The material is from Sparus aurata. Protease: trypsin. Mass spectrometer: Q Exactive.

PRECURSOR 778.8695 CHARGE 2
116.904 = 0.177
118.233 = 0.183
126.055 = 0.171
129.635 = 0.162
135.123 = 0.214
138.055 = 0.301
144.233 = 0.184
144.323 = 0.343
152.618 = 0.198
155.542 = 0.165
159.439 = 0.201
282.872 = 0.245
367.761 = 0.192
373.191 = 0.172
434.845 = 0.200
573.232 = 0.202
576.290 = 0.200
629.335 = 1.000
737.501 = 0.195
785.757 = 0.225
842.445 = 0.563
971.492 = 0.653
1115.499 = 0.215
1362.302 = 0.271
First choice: GGEGDGLEGGVPGGGVSR
Posterior probability: 60%
Fragment assignments:
629.335 → y7
842.445 → y10
971.492 → y11